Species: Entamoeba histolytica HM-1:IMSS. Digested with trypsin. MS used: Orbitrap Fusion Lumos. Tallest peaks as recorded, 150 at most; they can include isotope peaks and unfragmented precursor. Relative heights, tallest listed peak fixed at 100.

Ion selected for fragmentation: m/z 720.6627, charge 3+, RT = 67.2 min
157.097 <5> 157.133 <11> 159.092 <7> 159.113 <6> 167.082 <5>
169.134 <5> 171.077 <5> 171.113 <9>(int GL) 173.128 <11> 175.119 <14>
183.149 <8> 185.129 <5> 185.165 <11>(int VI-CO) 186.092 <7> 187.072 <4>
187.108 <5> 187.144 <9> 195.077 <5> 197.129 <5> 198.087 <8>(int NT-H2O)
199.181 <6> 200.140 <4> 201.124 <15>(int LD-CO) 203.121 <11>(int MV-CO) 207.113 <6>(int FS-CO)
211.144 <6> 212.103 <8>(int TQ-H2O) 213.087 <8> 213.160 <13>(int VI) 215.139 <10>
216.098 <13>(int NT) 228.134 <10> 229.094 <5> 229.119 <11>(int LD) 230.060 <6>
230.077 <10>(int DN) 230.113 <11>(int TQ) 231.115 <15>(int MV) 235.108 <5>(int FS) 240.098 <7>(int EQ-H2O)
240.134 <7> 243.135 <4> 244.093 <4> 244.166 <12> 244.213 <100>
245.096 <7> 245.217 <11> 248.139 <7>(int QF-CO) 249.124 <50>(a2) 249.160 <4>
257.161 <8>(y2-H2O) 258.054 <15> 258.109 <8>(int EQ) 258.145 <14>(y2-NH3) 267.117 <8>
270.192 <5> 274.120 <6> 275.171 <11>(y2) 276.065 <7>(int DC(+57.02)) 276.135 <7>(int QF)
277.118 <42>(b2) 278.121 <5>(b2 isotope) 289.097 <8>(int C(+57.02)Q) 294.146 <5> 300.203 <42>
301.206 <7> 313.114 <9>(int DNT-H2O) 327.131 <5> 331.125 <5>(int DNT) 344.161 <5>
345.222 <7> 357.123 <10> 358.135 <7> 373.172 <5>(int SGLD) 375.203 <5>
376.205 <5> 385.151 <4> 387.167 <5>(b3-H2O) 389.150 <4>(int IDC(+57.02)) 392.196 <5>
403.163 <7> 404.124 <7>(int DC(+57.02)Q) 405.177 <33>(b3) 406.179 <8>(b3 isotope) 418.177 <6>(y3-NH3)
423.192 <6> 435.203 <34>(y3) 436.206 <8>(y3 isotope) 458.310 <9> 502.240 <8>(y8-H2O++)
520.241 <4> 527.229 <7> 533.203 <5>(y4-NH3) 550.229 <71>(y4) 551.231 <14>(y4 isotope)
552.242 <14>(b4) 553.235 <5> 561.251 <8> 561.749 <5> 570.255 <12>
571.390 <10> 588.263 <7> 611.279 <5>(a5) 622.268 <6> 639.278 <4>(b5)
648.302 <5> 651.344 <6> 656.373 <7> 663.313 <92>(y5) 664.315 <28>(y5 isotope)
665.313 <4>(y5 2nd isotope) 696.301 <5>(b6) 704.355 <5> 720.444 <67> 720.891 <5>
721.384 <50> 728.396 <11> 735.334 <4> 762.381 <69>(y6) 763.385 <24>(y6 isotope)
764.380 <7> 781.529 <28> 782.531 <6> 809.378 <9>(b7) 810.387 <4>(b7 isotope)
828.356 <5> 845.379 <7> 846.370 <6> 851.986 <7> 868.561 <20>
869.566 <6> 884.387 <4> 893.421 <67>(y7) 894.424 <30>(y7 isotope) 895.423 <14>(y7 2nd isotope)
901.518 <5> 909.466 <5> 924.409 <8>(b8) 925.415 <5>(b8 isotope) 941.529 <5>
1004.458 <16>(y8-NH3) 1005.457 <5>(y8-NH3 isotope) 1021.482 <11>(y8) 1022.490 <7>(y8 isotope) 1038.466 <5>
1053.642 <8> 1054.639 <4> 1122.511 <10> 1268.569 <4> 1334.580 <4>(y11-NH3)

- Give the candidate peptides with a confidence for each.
  FEQFSGLDNTQMVIDC(+57.02)QK
Confidence: near certain, 99%

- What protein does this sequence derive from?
  Actinin-like protein, putative (EHI_164440, C4M1S6), residues 94 to 111 (shared; other genes: 1).

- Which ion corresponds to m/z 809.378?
  You are looking at b7 at m/z 809.378, which corresponds to the first 7 residues (FEQFSGL), charge 1+.